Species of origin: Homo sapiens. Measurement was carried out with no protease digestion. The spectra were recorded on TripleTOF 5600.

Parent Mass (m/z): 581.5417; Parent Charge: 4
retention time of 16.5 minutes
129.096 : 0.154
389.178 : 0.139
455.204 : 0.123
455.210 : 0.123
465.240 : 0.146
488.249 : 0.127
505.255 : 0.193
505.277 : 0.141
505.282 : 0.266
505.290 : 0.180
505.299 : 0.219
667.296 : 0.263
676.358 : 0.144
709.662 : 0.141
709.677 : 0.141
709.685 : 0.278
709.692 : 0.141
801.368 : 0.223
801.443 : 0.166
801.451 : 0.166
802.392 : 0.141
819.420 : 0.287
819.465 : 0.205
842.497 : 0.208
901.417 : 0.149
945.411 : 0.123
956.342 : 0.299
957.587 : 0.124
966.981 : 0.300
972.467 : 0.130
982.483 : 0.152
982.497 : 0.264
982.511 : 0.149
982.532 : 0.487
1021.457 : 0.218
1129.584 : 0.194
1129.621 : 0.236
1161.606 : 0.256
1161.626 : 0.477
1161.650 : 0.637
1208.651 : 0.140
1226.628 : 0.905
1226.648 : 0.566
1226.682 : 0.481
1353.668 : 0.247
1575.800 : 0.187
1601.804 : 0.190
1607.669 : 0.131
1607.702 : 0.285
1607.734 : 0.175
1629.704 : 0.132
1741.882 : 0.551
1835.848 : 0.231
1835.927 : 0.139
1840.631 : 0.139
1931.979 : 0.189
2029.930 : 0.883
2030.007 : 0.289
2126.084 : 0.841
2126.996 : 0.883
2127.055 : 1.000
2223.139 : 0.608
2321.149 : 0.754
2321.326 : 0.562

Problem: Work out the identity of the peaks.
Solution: 505.277 y4 | 819.420 y7 | 982.497 y8 | 1129.584 y9 | 1226.628 y10 | 1575.800 y13 | 1835.848 y15 | 966.981 y16++ | 2029.930 y17 | 2126.996 y18 | 709.677 y18+++ | 488.249 y4-NH3 | 801.443 y7-H2O | 802.392 y7-NH3 | 1208.651 y10-H2O | 901.417 b16-NH3++ | 455.204 internal PPME

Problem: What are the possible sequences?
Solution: VPPPPMEPDHPFYSNISKDR
Estimated confidence: near certain

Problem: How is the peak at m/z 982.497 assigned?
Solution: The peak at m/z 982.497 is the ion y8, which here means the last 8 residues (YSNISKDR), charge 1+.

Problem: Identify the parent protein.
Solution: Probable phosphoglycerate mutase 4 (PGAM4, Q8N0Y7), residues 121 to 140 (not unique: other genes encoding it, 1).

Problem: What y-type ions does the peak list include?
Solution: y4, y7, y8, y9, y10, y13, y15, y16, y17 and y18.

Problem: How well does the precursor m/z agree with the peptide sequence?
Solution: The calculated value is m/z 581.5349, and the resulting error is +11.8 ppm.